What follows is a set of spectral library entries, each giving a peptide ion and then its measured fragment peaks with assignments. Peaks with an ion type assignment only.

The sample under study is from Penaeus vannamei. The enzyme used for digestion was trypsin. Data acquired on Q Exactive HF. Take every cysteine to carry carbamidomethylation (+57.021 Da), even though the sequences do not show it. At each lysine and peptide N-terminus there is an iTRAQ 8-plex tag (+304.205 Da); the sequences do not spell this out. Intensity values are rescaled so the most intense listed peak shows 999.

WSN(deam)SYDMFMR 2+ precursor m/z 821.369
104.053/130 imm M
136.076/158 imm Y
158.092/122 y1-NH3
159.091/115 imm W
175.119/632 y1
289.133/159 y2-NH3
463.294/213 a1
491.290/290 b1
584.269/901 y4
693.348/366 b3
949.390/999 y7
1058.479/155 b6
1064.412/312 y8
1151.446/426 y9
Estimated confidence: firm

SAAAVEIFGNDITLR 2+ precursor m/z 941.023
175.119/542 y1
389.248/143 y3
392.241/619 b1
435.283/147 a2
445.269/200 b2-H2O
463.279/442 b2
502.334/807 y4
534.316/714 b3
605.353/636 b4
704.422/347 b5
788.423/227 y7
833.466/430 b6
932.013/155 parent-H2O++
935.492/333 y8
946.554/197 b7
1048.583/301 y9
1177.621/373 y10
1276.688/257 y11
1347.721/363 y12
1418.763/294 y13
1489.800/331 y14
1576.832/999 b13-NH3
Estimated confidence: firm

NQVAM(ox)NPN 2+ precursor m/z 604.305
230.114/999 y2
305.209/308 tag ion
419.250/220 b1
547.313/377 b2
646.382/283 b3
717.418/263 b4
864.444/125 b5
978.490/117 b6
Estimated confidence: firm

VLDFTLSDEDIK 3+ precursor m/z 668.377
102.055/83 imm E
201.125/74 LS internal
203.066/124 SD internal
229.118/68 LD internal
245.076/116 DE internal
305.210/149 tag ion
404.279/467 b1
447.136/78 SDED internal
451.316/999 y1
517.364/213 b2
564.401/321 y2
632.390/520 b3
662.366/70 parent-H2O+++
679.428/199 y3
779.459/253 b4
808.475/94 y4
862.496/372 b5-H2O
880.507/253 b5
923.496/107 y5
993.596/85 b6
1010.530/130 y6
Estimated confidence: firm